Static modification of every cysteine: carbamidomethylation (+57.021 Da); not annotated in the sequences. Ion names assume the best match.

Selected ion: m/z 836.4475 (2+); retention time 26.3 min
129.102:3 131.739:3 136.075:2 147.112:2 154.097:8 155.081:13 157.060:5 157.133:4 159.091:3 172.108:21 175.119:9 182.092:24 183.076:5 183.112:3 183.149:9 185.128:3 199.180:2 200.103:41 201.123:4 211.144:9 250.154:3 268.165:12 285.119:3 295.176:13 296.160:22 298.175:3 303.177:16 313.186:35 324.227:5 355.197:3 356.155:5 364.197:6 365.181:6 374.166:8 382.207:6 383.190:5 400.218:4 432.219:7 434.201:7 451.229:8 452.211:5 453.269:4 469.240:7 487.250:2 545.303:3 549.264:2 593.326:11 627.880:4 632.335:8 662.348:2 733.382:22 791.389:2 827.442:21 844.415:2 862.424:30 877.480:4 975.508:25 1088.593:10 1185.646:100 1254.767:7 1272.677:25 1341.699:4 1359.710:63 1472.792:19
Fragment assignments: 175.119 = y(1) | 303.177 = y(3) | 432.219 = y(4) | 545.303 = y(5) | 632.335 = y(6) | 733.382 = y(7) | 862.424 = y(8) | 975.508 = y(9) | 1088.593 = y(10) | 1185.646 = y(11) | 593.326 = y(11)++ | 1272.677 = y(12) | 1359.710 = y(13) | 1472.792 = y(14) | 200.103 = b(2) | 313.186 = b(3) | 400.218 = b(4) | 487.250 = b(5) | 844.415 = y(8)-H2O | 1341.699 = y(13)-H2O | 182.092 = b(2)-H2O | 183.076 = b(2)-NH3 | 295.176 = b(3)-H2O | 296.160 = b(3)-NH3 | 382.207 = b(4)-H2O | 383.190 = b(4)-NH3 | 469.240 = b(5)-H2O | 172.108 = a(2) | 827.442 = parent-H2O++ | 157.133 = internal AI-CO | 183.112 = internal IS-H2O | 183.149 = internal PL-CO | 185.128 = internal AI | 201.123 = internal IS | 211.144 = internal PL | 298.175 = internal SPL | 324.227 = internal PLL | 453.269 = internal PLLE
Sequences that fit:
#1 QAISSPLLETSIEGAR (0.99)
Modifications: none; Elemental formula: C71H122N20O26; Monoisotopic mass: 1670.8839 Da; Intensity explained: 82%; Source protein: Cell division protein FtsZ (ftsZ, L7VUA2); Location: 243-258; Organism: Thermoclostridium stercorarium; Measured neutral mass: 1670.880 Da; Stretches of unproven order: Q1-A2, G14-A15

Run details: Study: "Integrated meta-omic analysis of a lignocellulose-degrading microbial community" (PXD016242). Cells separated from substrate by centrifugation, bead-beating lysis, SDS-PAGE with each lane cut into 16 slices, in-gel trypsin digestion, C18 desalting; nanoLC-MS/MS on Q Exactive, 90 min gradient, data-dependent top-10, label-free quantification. Conditions of this sample: organism: SEM1b microbial consortium (Ruminiclostridium thermocellum, Coprothermobacter proteolyticus, Methanothermobacter thermautotrophicus and others); material: cells from culture; medium: spruce cellulose medium; time: 18 h. The protein sample was treated with trypsin for digestion. Fragmentation was carried out by HCD, with Q Exactive as the instrument.